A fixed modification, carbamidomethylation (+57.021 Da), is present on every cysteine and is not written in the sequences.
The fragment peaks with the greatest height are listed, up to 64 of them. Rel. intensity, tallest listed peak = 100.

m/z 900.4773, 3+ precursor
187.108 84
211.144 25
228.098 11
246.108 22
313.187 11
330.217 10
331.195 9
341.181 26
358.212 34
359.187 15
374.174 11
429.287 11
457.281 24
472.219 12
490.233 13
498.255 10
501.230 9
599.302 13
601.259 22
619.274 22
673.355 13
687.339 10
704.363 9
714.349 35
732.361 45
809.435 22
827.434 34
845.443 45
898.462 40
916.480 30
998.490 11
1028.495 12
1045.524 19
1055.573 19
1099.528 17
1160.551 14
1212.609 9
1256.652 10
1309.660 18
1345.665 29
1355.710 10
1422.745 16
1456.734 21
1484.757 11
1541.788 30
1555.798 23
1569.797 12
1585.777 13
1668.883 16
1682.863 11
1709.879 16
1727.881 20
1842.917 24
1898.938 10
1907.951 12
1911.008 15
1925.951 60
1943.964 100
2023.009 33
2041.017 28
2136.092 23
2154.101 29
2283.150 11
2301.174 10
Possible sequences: {"SGTIMELLAEDGKPVSVDTPLFVIAP": "99%"}
Chemical formula: C122H199N27O39S
Calculated mass: 2698.4139 Da
Error: -1.4 ppm
Explained peaks: y2 at 187.108; b3 at 246.108; b5 at 490.233; b6 at 619.274; b7 at 732.361; b8 at 845.443; b9 at 916.480; b10 at 1045.524; b11 at 1160.551; b13 at 1345.665; b15 at 1541.788; b17 at 1727.881; b18 at 1842.917; b19 at 1943.964; b20 at 2041.017; b21 at 2154.101; b22 at 2301.174; b3-H2O at 228.098; b4-H2O at 341.181; b5-H2O at 472.219; b6-H2O at 601.259; b7-H2O at 714.349; b8-H2O at 827.434; b9-H2O at 898.462; b17-H2O at 1709.879; b19-H2O at 1925.951; b20-H2O at 2023.009; b21-H2O at 2136.092; b22-H2O at 2283.150; a7 at 704.363; internal-PL at 211.144; internal-PLF at 358.212; internal-IME at 374.174; internal-PLFV at 457.281; internal-PVSVD at 498.255; internal-PVSVDT at 599.302

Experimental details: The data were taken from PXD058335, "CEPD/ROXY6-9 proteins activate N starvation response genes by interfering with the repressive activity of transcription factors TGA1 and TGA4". The sample is from Arabidopsis thaliana. The sample: strain: Col-0; material: root; treatment: biotin 150 µM, 1 h; extract: streptavidin pull-down of biotinylated proteins. The protein sample was treated with trypsin for digestion. Spectra were acquired on Q Exactive HF. Peaks come from MaxQuant's processed lists, in which most multiply charged fragments are given as 1+.